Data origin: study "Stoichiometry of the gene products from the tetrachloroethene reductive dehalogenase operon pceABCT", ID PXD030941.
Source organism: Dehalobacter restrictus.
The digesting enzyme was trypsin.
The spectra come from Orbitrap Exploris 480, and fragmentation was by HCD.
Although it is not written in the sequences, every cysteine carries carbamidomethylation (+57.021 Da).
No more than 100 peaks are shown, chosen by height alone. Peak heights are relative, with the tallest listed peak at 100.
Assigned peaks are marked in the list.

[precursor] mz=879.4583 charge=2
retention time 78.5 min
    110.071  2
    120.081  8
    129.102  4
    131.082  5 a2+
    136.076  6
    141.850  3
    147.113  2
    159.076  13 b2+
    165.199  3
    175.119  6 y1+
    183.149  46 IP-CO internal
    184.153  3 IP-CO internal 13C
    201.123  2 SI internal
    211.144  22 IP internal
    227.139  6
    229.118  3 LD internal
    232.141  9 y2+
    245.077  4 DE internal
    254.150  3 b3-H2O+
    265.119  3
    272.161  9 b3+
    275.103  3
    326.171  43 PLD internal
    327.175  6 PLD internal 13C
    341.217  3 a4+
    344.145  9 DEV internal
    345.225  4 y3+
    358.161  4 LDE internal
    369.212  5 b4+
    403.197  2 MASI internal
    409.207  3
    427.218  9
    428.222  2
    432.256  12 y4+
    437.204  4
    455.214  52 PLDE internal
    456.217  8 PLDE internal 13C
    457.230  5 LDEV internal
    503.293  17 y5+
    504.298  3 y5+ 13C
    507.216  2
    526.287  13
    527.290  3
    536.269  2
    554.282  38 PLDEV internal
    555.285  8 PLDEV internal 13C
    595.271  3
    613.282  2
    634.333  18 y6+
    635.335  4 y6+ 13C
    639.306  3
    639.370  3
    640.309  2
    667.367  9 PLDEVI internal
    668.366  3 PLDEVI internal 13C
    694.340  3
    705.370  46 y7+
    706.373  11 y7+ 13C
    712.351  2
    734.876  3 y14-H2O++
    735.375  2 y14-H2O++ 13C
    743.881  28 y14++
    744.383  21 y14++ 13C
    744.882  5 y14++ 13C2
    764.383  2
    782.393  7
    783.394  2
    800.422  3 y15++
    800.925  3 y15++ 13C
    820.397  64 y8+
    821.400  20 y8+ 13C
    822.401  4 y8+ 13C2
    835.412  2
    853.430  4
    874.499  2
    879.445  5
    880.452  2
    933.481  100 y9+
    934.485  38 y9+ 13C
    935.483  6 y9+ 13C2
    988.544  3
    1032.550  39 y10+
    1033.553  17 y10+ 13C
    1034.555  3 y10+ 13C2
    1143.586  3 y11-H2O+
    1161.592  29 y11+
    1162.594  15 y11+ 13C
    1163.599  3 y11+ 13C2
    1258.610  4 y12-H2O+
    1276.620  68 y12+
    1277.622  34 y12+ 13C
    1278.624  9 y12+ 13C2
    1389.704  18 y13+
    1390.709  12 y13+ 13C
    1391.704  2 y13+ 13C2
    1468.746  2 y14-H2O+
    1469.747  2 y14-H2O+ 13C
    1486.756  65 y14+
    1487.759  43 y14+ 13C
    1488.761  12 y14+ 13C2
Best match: SAIPLDEVIDAMASIGR
Conf.: high, 99%
Other contenders: none found
Modified residues: none; Elemental formula: C75H128N20O26S; Error: -0.5 ppm; Matched intensity: 90%; Bond coverage: 15 of 16; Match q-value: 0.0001; Order taken from the database: S1-A2